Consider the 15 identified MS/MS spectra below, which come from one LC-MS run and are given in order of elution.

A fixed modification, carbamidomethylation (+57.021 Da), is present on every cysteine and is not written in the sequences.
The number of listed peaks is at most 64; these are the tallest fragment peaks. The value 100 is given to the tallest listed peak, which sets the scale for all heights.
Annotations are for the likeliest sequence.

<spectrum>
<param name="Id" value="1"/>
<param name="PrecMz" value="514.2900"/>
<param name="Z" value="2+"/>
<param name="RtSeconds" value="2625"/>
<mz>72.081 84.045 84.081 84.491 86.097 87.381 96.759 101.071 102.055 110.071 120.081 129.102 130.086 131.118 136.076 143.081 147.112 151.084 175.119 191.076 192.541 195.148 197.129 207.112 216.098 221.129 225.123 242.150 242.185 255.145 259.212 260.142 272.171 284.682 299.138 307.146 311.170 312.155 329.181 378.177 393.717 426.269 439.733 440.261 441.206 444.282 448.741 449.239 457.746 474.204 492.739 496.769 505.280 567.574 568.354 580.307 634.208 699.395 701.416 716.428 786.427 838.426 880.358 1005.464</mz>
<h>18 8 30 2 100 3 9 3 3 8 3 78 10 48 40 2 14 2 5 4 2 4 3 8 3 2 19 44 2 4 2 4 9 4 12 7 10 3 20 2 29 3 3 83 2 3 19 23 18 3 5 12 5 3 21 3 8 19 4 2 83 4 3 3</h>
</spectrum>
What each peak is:
175.12,y1
272.17,y2
440.26,y4
568.35,y5
284.68,y5^2+
699.40,y6
786.43,y7
393.72,y7^2+
457.75,y8^2+
242.15,b2
329.18,b3
255.15,y2-17
448.74,y8-18^2+
225.12,b2-17
311.17,b3-18
312.16,b3-17
505.28,prec-18^2+
216.10,internal QS
260.14,internal MK
84.05,Q-17 immonium
84.08,K-17 immonium
86.10,L/I immonium
101.07,Q immonium
First choice: LQSMKPAPR [very high]
Formula: C44H78N14O12S
Calculated monoisotopic mass: 1026.5644 Da
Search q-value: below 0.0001

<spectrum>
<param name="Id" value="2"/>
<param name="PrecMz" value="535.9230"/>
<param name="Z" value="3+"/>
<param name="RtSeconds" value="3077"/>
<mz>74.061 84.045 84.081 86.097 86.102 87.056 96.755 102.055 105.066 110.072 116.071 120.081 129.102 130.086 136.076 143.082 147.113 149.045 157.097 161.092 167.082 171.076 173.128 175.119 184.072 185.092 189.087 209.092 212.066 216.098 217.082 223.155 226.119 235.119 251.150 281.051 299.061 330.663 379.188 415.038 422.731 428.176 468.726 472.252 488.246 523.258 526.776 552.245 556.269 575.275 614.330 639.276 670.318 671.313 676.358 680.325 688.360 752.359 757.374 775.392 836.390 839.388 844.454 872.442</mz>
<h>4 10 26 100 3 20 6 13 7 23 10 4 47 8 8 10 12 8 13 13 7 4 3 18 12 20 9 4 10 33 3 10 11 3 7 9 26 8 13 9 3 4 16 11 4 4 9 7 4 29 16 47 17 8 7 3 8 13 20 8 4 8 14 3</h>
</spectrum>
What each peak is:
175.12,y1
552.25,y4
639.28,y5
752.36,y6
839.39,y7
468.73,y8^2+
670.32,b7
488.25,y4-64
575.28,y5-64
688.36,y6-64
775.39,y7-64
872.44,y8-64
226.12,b2-17
523.26,b6-18
836.39,b9-18
87.06,a1
74.06,T immonium
84.05,E-18 immonium
84.08,K-17 immonium
86.10,L/I immonium
102.06,E immonium
First choice: NKGPSGEPSISEM[Oxidation]TR [high]
Formula: C64H108N20O26S
Calculated monoisotopic mass: 1604.7464 Da
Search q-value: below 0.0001

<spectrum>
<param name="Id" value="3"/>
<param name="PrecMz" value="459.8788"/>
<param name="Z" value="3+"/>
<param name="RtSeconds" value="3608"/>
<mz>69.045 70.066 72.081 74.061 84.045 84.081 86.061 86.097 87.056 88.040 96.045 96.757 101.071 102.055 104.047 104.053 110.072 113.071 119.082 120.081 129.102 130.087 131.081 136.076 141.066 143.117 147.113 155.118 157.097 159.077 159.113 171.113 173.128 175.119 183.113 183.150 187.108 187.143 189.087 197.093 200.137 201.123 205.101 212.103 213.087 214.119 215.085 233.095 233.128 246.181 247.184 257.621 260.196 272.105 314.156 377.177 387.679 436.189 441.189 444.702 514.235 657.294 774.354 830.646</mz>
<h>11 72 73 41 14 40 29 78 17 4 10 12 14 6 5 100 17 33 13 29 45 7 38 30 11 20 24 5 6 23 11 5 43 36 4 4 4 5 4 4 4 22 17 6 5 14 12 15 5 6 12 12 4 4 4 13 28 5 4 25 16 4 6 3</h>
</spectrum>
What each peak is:
175.12,y1
377.18,y3
514.24,y4
257.62,y4^2+
774.35,y6
387.68,y6^2+
444.70,y7^2+
159.08,b2
436.19,y7-17^2+
141.07,b2-18
272.11,b3-18
131.08,a2
173.13,internal TV-28
183.11,internal TV-18
201.12,internal TV
205.10,internal TM-28
212.10,internal NP
214.12,internal VN
215.09,internal TM-18
233.10,internal TM
70.07,P immonium
72.08,V immonium
74.06,T immonium
87.06,N immonium
88.04,D immonium
104.05,M immonium
110.07,H immonium
136.08,Y immonium
First choice: GTMTVNPYHSDR [very high]
Formula: C57H88N18O20S
Calculated monoisotopic mass: 1376.6143 Da
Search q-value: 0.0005

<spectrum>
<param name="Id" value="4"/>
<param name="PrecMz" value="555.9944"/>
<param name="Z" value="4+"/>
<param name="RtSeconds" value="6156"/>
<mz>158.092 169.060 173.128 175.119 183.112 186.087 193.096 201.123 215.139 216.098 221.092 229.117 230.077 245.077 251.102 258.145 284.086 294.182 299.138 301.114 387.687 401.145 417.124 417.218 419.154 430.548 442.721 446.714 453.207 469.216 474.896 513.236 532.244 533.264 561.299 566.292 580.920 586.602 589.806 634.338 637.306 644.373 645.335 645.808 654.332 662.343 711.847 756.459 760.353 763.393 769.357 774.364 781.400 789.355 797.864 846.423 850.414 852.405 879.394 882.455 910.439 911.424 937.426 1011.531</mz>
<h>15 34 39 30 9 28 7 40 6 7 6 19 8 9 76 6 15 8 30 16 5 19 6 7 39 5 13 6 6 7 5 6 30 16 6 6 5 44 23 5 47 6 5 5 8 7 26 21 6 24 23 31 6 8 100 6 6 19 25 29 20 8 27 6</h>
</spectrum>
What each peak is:
175.12,y1
417.22,y3
637.31,y5
774.36,y6
387.69,y6^2+
937.43,y7
469.22,y7^2+
533.26,y8^2+
589.81,y9^2+
654.33,y10^2+
711.85,y11^2+
474.90,y11^3+
769.36,y12^2+
513.24,y12^3+
797.86,y13^2+
532.24,y13^3+
879.39,y14^2+
586.60,y14^3+
186.09,b2
301.11,b3
645.81,y10-17^2+
760.35,y12-18^2+
789.36,y13-17^2+
169.06,b2-17
284.09,b3-17
158.09,a2
193.10,internal YG-28
221.09,internal YG
230.08,internal ND
245.08,internal DE
417.12,internal GDDE
First choice: ANDYYGDDELKYHGYQNR [very high]
Formula: C97H133N27O34
Calculated monoisotopic mass: 2219.9508 Da
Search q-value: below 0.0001

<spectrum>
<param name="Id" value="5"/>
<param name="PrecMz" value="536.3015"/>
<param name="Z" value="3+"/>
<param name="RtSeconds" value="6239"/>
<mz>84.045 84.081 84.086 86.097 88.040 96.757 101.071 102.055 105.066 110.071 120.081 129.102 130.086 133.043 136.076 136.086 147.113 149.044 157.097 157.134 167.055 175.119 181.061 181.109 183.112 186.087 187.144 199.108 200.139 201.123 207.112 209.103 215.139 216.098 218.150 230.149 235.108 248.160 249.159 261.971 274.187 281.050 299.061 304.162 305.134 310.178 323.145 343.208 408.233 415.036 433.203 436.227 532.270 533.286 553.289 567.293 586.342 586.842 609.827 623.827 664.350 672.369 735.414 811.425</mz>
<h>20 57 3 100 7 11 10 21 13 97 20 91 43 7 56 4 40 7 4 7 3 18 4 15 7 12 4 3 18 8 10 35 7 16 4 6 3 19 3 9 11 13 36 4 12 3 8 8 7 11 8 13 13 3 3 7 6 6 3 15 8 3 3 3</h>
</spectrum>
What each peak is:
147.11,y1
248.16,y2
586.34,y10^2+
735.41,y13^2+
209.10,b2
323.15,b3
436.23,b4
533.29,b5
567.29,b10^2+
623.83,b11^2+
129.10,y1-18
130.09,y1-17
230.15,y2-18
305.13,b3-18
181.11,a2
408.23,a4
183.11,internal TV-18
186.09,internal AN
187.14,internal IT-28
199.11,internal PT
201.12,internal TV
215.14,internal IT
84.05,E-18 immonium
84.08,K-17 immonium
86.10,L/I immonium
88.04,D immonium
102.06,E immonium
110.07,H immonium
586.84,y10^2+ iso1
First choice: HANIPTVDREIITK [very high]
Formula: C70H119N21O22
Calculated monoisotopic mass: 1605.8839 Da
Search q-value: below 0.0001

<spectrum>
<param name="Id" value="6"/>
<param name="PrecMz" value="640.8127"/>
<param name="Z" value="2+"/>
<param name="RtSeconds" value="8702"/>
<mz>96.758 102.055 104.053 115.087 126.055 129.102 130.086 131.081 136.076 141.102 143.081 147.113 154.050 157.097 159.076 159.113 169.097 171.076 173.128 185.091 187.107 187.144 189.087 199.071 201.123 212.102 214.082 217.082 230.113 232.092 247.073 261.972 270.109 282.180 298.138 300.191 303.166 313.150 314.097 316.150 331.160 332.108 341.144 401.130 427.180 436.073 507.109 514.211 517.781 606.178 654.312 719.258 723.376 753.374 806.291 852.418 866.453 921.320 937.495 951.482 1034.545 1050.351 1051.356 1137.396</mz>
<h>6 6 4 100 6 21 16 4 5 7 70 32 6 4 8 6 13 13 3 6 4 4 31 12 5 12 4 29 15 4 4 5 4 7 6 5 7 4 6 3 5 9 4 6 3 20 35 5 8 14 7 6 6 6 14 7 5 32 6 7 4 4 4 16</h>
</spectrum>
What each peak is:
147.11,y1
654.31,y5
753.37,y6
866.45,y7
937.50,y8
1034.55,y9
517.78,y9^2+
247.07,b2
129.10,y1-18
130.09,y1-17
102.06,E immonium
104.05,M immonium
136.08,Y immonium
First choice: MDPALVSQYEK [high]
Formula: C56H89N13O19S
Calculated monoisotopic mass: 1279.6118 Da
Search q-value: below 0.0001

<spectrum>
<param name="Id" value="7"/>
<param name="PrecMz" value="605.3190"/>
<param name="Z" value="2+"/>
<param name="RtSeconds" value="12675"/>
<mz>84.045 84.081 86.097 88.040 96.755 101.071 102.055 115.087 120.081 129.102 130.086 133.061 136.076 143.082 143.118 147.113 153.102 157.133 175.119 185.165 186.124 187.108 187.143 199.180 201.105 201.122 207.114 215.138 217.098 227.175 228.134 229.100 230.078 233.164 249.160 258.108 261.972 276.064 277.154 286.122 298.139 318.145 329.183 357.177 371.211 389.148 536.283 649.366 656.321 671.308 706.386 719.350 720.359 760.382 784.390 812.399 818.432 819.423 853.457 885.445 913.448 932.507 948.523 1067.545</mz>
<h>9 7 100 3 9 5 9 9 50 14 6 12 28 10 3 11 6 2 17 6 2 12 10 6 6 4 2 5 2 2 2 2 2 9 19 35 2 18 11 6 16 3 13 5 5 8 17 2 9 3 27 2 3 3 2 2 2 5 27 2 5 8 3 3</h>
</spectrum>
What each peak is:
175.12,y1
536.28,y4
649.37,y5
706.39,y6
853.46,y7
1067.55,y9
143.08,b2
258.11,b3
357.18,b4
115.09,a2
329.18,a4
86.10,L/I immonium
88.04,D immonium
120.08,F immonium
136.08,Y immonium
First choice: AADVFGLPYTR [very high]
Formula: C56H84N14O16
Calculated monoisotopic mass: 1208.6190 Da
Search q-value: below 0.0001

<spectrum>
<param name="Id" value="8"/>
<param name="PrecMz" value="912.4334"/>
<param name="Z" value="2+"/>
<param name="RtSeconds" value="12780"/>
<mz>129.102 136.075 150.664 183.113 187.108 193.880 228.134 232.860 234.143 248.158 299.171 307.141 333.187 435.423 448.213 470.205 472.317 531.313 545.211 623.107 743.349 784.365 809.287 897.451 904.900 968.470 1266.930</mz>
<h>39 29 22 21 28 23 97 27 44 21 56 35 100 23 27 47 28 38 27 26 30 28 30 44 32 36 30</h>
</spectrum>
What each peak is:
307.14,y2
470.21,y3
784.37,y6
897.45,y7
968.47,y8
129.10,y1-18
136.08,Y immonium
First choice: FGQSTTSFALTNVYCK [high]
Formula: C81H122N20O26S
Calculated monoisotopic mass: 1822.8560 Da
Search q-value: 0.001

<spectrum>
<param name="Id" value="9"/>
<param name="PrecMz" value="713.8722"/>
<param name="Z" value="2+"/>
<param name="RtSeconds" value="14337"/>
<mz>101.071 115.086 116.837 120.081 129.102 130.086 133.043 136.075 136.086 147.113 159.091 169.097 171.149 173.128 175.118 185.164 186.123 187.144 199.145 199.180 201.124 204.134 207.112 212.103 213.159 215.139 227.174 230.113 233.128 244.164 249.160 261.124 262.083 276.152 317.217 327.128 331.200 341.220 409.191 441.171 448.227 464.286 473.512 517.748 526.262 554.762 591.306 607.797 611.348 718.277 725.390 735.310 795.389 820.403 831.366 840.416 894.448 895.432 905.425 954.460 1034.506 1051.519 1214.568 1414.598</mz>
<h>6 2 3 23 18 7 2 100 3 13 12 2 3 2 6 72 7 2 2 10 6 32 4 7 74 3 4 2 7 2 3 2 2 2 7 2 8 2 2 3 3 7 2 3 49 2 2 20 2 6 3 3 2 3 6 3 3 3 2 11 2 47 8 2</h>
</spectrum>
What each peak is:
147.11,y1
204.13,y2
317.22,y3
464.29,y4
611.35,y5
725.39,y6
840.42,y7
954.46,y8
1051.52,y9
526.26,y9^2+
1214.57,y10
607.80,y10^2+
213.16,b2
129.10,y1-18
130.09,y1-17
186.12,y2-18
1034.51,y9-17
517.75,y9-17^2+
185.16,a2
212.10,internal PN
233.13,internal YP-28
261.12,internal YP
327.13,internal PND
441.17,internal PNDN
735.31,internal PNDNFF
120.08,F immonium
136.08,Y immonium
First choice: VLYPNDNFFIGK [very high]
Formula: C69H99N15O18
Calculated monoisotopic mass: 1425.7293 Da
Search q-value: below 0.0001

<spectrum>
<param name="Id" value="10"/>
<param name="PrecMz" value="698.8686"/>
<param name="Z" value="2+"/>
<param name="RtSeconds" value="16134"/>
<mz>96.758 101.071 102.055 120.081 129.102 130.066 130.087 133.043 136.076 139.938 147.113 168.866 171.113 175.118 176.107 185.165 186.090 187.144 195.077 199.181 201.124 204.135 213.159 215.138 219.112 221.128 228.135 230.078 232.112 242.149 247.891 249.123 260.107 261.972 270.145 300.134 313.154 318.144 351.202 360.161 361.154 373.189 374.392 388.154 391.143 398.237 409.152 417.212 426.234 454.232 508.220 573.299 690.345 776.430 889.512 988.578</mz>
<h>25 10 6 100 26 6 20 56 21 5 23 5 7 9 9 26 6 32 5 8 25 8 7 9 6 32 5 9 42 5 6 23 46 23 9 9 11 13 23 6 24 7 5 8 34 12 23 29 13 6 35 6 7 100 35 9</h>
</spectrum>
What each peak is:
147.11,y1
204.14,y2
351.20,y3
776.43,y7
889.51,y8
988.58,y9
249.12,b2
409.15,b3
508.22,b4
129.10,y1-18
130.09,y1-17
391.14,b3-18
221.13,a2
690.35,prec-17^2+
185.17,internal VI-28
213.16,internal VI
228.14,internal NI
232.11,internal CV-28
260.11,internal CV
361.15,internal TCV
373.19,internal CVI
426.23,internal IPTN
573.30,internal PTNIF
120.08,F immonium
133.04,C(cam) immonium
First choice: FTCVIPTNIFGK [very high]
Formula: C65H101N15O17S
Calculated monoisotopic mass: 1395.7221 Da
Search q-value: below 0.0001

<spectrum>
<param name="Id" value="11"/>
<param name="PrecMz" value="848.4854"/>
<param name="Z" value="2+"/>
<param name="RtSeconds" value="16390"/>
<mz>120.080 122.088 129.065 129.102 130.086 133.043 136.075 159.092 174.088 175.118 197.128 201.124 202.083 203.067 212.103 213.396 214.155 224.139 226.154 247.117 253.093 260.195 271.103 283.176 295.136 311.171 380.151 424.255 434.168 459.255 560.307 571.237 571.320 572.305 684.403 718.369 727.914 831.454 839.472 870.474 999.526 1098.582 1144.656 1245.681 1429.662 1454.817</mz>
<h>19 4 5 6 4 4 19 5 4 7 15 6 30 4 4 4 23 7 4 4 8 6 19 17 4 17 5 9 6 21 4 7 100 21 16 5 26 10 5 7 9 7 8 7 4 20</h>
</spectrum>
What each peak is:
459.26,y4
560.31,y5
718.37,y7
831.45,y8
1144.66,y11
1454.82,y15
727.91,y15^2+
129.10,y1-18
130.09,y1-17
224.14,b2-18
214.16,a2
839.47,prec-18^2+
212.10,internal PGG
311.17,internal PGGV
424.26,internal PGGVL
First choice: QLPGGVLSIISATPTNK [high]
Formula: C75H130N20O24
Calculated monoisotopic mass: 1694.9567 Da
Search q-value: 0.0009

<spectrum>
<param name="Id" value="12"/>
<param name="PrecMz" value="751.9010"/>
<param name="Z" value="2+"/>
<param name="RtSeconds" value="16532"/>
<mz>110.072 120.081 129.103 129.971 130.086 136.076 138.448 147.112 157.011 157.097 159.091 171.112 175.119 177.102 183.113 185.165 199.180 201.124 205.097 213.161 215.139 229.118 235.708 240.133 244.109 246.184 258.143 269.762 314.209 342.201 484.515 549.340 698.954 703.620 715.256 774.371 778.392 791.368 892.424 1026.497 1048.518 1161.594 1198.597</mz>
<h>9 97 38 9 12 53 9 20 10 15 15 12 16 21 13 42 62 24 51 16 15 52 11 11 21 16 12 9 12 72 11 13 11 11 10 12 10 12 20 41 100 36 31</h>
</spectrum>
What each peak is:
147.11,y1
246.18,y2
892.42,y8
1048.52,y10
1161.59,y11
229.12,b2
342.20,b3
129.10,y1-18
130.09,y1-17
201.12,a2
314.21,a3
240.13,internal GVT-18
258.14,internal GVT
First choice: IDIIGVTDLSDDVK [very high]
Formula: C65H111N15O25
Calculated monoisotopic mass: 1501.7876 Da
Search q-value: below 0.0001

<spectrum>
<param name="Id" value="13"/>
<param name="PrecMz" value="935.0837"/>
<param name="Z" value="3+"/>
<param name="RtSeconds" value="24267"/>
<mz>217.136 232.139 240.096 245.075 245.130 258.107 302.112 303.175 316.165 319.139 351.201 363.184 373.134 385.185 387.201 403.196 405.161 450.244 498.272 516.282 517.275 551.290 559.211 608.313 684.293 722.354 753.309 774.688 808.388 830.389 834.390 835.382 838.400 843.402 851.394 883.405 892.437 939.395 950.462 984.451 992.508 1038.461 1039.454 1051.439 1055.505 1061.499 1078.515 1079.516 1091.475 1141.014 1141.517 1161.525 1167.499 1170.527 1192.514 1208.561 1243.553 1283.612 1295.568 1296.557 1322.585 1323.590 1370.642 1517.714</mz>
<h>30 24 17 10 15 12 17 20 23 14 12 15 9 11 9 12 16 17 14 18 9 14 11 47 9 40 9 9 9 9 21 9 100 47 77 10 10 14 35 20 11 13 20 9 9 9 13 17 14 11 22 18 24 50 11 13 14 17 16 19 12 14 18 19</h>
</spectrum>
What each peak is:
232.14,y2
303.18,y3
450.24,y4
551.29,y5
608.31,y6
722.35,y7
851.39,y8
950.46,y9
1078.52,y10
1322.59,y12
245.13,b2
405.16,b3
753.31,b6
939.40,b7
1038.46,b8
1167.50,b9
1295.57,b10
1061.50,y10-17
217.14,a2
373.13,internal DEQ
559.21,internal EQWD
1079.52,y10 iso1
1323.59,y12 iso1
First choice: IMCPNHWVEQWDEQVENGTFAGR [very high]
Formula: C122H175N35O38S2
Calculated monoisotopic mass: 2802.2279 Da
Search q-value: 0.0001
Looks chimeric with: AIPAFSLWTDEYLSEK, charge 2, m/z 935.47; its peaks: y3 363.18, y7 883.41, y8 984.45, y9 1170.53, y10 1283.61, y11 1370.64, y12 1517.71

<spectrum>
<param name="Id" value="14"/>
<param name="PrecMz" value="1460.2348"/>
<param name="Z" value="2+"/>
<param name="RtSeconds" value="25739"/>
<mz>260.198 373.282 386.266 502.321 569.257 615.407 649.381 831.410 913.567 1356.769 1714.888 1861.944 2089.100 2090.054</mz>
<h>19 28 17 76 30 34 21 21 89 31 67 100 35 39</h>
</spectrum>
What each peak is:
260.20,y2
373.28,y3
502.32,y4
615.41,y5
913.57,y8
1356.77,y12
1714.89,y15
1861.94,y16
2089.10,y18
569.26,b6-18
First choice: ELAESGMINLFDNESDQIGQLLELIK [high]
Formula: C127H207N31O45S
Calculated monoisotopic mass: 2918.4583 Da
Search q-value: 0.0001

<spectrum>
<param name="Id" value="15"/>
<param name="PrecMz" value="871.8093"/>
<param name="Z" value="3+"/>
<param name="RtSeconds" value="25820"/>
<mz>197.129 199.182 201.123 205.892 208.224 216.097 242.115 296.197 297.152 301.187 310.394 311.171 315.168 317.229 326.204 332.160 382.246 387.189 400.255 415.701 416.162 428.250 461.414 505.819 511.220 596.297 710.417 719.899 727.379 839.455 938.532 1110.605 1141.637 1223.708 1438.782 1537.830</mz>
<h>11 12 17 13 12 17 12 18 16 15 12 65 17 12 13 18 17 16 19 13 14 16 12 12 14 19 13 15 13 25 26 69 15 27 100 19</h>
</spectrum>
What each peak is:
710.42,y6
839.46,y7
938.53,y8
1110.61,y10
1223.71,y11
1438.78,y13
719.90,y13^2+
1537.83,y14
315.17,b4
428.25,b5
1141.64,y21-17^2+
297.15,b4-18
596.30,b7-18
400.26,a5
201.12,internal SL
216.10,internal SQ
387.19,internal SLAD
First choice: AGVSLADIFTTVSQITAVEAEHLLK [high]
Formula: C117H193N29O38
Calculated monoisotopic mass: 2612.4061 Da
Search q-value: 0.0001

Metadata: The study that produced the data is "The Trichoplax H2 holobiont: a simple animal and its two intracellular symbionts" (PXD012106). Sample organism: Trichoplax sp. H2. Conditions of this sample: material: whole animals. The digest was prepared with trypsin. The fragmentation method was HCD, and the measurements were made on Q Exactive.